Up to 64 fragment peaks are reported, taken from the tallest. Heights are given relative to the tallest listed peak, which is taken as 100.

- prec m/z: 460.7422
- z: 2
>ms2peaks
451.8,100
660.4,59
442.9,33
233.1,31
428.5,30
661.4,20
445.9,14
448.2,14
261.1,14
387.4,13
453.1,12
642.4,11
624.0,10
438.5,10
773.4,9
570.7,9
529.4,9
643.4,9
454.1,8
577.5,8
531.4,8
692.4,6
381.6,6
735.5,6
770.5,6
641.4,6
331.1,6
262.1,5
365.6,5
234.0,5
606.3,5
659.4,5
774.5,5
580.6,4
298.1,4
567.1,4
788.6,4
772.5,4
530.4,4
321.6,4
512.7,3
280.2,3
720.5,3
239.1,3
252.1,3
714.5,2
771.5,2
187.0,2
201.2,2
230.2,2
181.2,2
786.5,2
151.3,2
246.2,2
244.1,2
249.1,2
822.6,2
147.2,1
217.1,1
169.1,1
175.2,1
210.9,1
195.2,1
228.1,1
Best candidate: FLENHEK[Label:2H(4)] [firm]
Molecular formula: C41H57[2H]4N11O13 | Theoretical neutral mass: 919.4701 Da | Mass error: -0.3 ppm | Share of listed intensity explained: 50% | Backbone bonds with an ion: 5 of 6 | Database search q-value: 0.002 | Protein match: Pre-mRNA-processing factor 40 homolog A (PRPF40A, O75400) | Location: 470-476 | Species: Homo sapiens
Ion assignments: {"280.2": "y2", "531.4": "y4", "660.4": "y5", "773.4": "y6", "387.4": "y6 2+", "261.1": "b2", "641.4": "b5", "770.5": "b6", "642.4": "y5-H2O", "233.1": "a2", "451.8": "p-H2O 2+", "661.4": "y5 isotope", "771.5": "b6 isotope", "774.5": "y6 isotope"}

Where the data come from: The material is from Homo sapiens. Proteins were cut into peptides with trypsin. The instrument was LTQ Orbitrap Elite. MS2 resolution: low (0.5 m/z tolerance).